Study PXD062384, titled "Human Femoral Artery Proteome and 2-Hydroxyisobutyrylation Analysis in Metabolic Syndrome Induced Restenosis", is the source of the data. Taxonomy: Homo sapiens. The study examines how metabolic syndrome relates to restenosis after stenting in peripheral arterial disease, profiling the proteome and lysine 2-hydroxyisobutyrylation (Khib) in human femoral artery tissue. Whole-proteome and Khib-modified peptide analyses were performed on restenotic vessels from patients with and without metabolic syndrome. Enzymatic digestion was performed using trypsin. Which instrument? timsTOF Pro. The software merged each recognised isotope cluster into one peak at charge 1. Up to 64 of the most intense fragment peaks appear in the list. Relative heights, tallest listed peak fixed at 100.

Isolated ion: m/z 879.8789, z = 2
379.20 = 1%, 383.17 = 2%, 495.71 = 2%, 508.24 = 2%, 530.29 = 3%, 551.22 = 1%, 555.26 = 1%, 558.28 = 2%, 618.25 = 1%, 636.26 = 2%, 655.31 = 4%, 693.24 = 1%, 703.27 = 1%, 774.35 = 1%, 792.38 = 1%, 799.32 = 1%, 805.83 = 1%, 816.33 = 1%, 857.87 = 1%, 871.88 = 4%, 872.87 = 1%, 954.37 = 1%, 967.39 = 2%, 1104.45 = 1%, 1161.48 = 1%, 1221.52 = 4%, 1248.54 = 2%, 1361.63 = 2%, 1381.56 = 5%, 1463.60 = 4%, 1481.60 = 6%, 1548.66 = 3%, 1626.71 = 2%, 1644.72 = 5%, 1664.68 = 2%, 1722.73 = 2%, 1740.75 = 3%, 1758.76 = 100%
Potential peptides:
- NPGNQAAYEHFETMK plus a sodium ion in place of a proton (+21.982 Da), site not determined | 90%
Source protein: Vinculin (VCL, P18206); Species: Homo sapiens
Fragment ions: 379.20 y3; 508.24 y4; 655.31 y5; 792.38 y6; 1248.54 y10; 1644.72 y14; 383.17 b4; 967.39 b9; 1104.45 b10; 1481.60 b13; 774.35 y6-H2O; 1626.71 y14-H2O; 799.32 b8-NH3; 1463.60 b13-H2O; 1758.76 parent